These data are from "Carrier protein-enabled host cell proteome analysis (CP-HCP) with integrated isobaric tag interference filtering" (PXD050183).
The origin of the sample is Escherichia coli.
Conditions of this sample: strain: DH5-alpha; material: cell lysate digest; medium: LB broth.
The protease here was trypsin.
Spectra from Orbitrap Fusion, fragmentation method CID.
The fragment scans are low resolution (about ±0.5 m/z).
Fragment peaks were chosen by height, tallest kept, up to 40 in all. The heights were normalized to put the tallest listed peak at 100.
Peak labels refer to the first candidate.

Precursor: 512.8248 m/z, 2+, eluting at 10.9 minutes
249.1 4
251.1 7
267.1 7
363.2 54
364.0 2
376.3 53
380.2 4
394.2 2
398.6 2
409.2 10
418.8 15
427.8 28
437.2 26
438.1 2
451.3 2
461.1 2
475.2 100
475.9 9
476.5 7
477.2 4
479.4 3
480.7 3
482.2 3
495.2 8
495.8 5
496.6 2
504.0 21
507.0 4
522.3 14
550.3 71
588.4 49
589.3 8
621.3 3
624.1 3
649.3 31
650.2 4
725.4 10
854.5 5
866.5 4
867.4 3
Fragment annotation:
y(1) +K[TMT6plex]	376.3
y(2) +V	475.2
y(3) +L	588.4
y(4) +H	725.4
y(4)(2+)	363.2
y(5) +E	854.5
y(5)(2+)	427.8
b(4)	437.2
b(5) +L	550.3
b(6) +V	649.3
y(5)-H2O(2+)	418.8
a(4)	409.2
a(5)	522.3
precursor-H2O(2+)	504.0
b(4) isotope	438.1
y(3) isotope	589.3
b(6) isotope	650.2
Rank 1: AVEHLVK[TMT6plex]
Confidence in the match: 0.99
PTMs: a TMT 6/10/11-plex tag on K7
Chemical formula: C44[13C]4H82N11[15N]O12
Precursor error: +6.9 ppm
Bond coverage: 5 of 6
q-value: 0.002
Source protein: Phosphocarrier protein HPr (ptsH, P0AA06)
Taxon: Escherichia coli
Neutral mass: 1023.635 Da
Stretches of unproven order: A1-V2